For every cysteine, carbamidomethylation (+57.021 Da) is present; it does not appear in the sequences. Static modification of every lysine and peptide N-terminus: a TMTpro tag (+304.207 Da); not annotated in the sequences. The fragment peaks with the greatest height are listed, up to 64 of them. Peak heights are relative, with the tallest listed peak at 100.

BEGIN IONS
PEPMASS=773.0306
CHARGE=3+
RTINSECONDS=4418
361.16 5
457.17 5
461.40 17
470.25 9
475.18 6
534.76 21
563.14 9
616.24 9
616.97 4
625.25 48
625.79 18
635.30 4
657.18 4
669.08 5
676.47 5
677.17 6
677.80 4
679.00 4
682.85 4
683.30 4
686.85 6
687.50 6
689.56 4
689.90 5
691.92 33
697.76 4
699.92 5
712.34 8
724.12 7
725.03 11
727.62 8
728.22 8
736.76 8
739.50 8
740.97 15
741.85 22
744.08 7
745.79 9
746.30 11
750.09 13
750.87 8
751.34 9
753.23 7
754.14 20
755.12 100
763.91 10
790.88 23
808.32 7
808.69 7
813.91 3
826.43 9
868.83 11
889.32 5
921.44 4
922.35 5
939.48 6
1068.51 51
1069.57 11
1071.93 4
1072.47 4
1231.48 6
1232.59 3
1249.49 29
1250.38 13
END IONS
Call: TFGESLEPTEETESDWR - confident, 99%
Calculated mass: 2316.0718 Da | Precursor mass error: -0.8 ppm | Share of listed intensity explained: 37% | Bond coverage: 8 of 16 | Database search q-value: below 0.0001 | Protein match: Aspartyl/asparaginyl beta-hydroxylase-related dioxygenase (KY5_0479c, A0A291Q1V8) | Residues: 37-53 | Organism: Streptomyces formicae | Measured neutral mass: 2316.070 Da | Residues whose order the peaks leave open: T1-E4, P8-E10, E11-E13, S14-D15
Explained peaks:
361.16  y2
563.14  y4
922.35  y7
1249.49  y10
625.25  y10²⁺
746.30  y12²⁺
739.50  b4
826.43  b5
939.48  b6
470.25  b6²⁺
1068.51  b7
534.76  b7²⁺
1071.93  b16²⁺
1231.48  y10-H2O
616.24  y10-H2O²⁺
808.32  b5-H2O
868.83  b13-H2O²⁺
1069.57  b7 iso1
1232.59  y10-H2O iso1
1250.38  y10 iso1

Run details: organism=Streptomyces formicae. Proteins were cut into peptides with trypsin. Peptides were fragmented with CID and the spectra were recorded on Orbitrap Eclipse. Fragment masses are of low resolution, good to about 0.5 m/z.